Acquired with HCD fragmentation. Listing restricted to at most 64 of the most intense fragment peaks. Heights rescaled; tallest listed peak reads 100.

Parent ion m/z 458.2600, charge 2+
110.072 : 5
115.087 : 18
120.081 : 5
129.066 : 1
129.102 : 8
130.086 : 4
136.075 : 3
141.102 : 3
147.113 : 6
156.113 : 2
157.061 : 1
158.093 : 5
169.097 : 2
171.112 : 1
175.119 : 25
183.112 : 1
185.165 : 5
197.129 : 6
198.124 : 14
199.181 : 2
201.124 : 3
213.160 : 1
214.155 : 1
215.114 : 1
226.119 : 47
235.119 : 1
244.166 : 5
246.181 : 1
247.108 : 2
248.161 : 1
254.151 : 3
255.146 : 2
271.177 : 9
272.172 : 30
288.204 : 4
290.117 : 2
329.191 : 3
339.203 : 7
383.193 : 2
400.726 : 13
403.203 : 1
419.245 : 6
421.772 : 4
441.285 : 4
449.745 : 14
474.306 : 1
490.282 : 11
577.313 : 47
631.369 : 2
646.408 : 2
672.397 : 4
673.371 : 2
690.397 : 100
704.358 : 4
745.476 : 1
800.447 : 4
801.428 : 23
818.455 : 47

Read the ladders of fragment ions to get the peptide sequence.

In neutral form, the 2+ precursor at m/z 458.2600 has a mass of 914.505 Da.

With water plus a proton (19.018) as the starting point, the y ladder from the C-terminus reads:
y1 175.119: +156.101 = R
y2 288.204: +113.085 = L/I
y3 419.245: +131.041 = M
y4 490.282: +71.037 = A
y5 577.313: +87.031 = S
y6 690.397: +113.084 = L/I
y7 818.455: +128.058 = Q
From the last y ion to the intact peptide (MH+): 97.06 = P

The b series goes from the N-terminus, and its starting value is a proton (1.007):
b2 226.119: +225.112 = perhaps P + Q (order unknown)
b3 339.203: +113.084 = L/I

The matching peptide is PQLSAMIR; 914.501 Da is its calculated mass. The steps do not tell L from I, so the letters chosen there are not shown by the ladders.

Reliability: 99%
Fragment matches: 175.119 = y1+, 288.204 = y2+, 419.245 = y3+, 490.282 = y4+, 577.313 = y5+, 690.397 = y6+, 818.455 = y7+, 226.119 = b2+, 339.203 = b3+, 158.093 = y1-NH3+, 271.177 = y2-NH3+, 673.371 = y6-NH3+, 800.447 = y7-H2O+, 801.428 = y7-NH3+, 400.726 = y7-H2O++, 198.124 = a2+, 449.745 = precursor-NH3++, 183.112 = internal-LS-H2O, 201.124 = internal-LS, 290.117 = internal-SAM, 403.203 = internal-LSAM